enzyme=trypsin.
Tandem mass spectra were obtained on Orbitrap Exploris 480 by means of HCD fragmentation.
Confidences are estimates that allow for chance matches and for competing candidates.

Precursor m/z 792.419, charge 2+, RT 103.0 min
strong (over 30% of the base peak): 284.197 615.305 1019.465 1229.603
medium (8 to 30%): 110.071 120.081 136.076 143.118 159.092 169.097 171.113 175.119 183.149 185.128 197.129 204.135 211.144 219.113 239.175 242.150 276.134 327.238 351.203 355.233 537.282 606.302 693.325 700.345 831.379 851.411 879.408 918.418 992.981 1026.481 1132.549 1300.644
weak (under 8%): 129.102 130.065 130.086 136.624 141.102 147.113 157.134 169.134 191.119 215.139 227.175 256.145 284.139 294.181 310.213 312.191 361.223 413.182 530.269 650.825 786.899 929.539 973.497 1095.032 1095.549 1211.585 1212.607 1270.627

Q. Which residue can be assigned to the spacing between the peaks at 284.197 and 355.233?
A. The residue mass of alanine (A) is 71.037, which matches the gap of 71.036.

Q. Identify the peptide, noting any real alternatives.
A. LGIAPLTSMYWFGK, probability 99%

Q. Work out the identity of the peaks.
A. 120.08 F immonium, 129.10 y1-H2O, 130.09 y1-NH3, 136.08 Y immonium, 141.10 int. AP-CO, 143.12 a2, 147.11 y1, 157.13 int. IA-CO, 159.09 W immonium, 169.10 int. AP, 171.11 b2, 183.15 int. PL-CO, 185.13 int. IA, 197.13 int. LT-H2O, 204.14 y2, 211.14 int. PL, 215.14 int. LT, 242.15 int. GIA, 284.20 b3, 294.18 int. PLT-H2O, 312.19 int. PLT, 327.24 a4, 351.20 y3, 355.23 b4, 537.28 y4, 606.30 y10-H2O²⁺, 615.31 y10²⁺, 650.83 y11²⁺, 693.33 int. PLTSMY, 700.35 y5, 831.38 y6, 918.42 y7, 1019.47 y8, 1132.55 y9, 1211.59 y10-H2O, 1229.60 y10, 1300.64 y11

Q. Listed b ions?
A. b2, b3 and b4.

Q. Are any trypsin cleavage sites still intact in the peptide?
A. Missed cleavages: none.

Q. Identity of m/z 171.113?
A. m/z 171.113 is identified as b2, representing the first 2 residues (LG), charge 1+.